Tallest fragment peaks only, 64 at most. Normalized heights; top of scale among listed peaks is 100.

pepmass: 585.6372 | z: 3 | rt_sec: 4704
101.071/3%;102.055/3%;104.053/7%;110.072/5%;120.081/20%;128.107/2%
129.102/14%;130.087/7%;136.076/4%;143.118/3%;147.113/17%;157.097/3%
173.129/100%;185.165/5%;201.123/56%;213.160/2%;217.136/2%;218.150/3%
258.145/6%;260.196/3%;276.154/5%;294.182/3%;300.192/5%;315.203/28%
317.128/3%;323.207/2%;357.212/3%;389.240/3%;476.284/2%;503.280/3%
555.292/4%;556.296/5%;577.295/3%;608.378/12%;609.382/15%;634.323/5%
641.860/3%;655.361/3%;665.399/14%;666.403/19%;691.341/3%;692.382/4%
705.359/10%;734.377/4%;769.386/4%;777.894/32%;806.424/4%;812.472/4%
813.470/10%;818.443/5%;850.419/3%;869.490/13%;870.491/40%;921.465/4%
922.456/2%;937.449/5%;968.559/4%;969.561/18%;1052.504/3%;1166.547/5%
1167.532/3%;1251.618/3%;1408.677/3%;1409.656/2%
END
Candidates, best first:
  SLSFRSQMLAMNIEK [99%]
Intensity explained: 52%
Bond coverage: 9 of 14
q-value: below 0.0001
Protein match: Eukaryotic translation initiation factor 3 subunit E (Eif3e, P60229)
Residues: 410-424
Order not fixed by the main ion series: S1-L2, F4-M8
Peak assignments: 101.07: imm(Q); 102.06: imm(E); 104.05: imm(M); 120.08: imm(F); 129.10: y1-H2O+; 130.09: y1-NH3+; 147.11: y1+; 173.13: a2+; 201.12: b2+; 258.15: y2-H2O+; 276.15: y2+; 317.13: internal AMN; 389.24: y3+; 503.28: y4+; 634.32: y5+; 705.36: y6+; 734.38: y12++; 769.39: y13-NH3++; 777.89: y13++; 818.44: y7+; 937.45: b8+
Probably co-isolated: SLVGFGPPVPAK, charge 2, m/z 584.84; its peaks: 218.15: y2+; 300.19: b3+; 315.20: y3+; 357.21: b4+; 608.38: y6+; 665.40: y7+; 812.47: y8+; 869.49: y9+; 968.56: y10+

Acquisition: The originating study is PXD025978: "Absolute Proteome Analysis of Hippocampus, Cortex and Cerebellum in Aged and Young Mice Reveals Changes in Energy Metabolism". The specimen is from Mus musculus. Proteolysis was carried out with trypsin. Fragmentation: HCD; instrument: Q Exactive HF.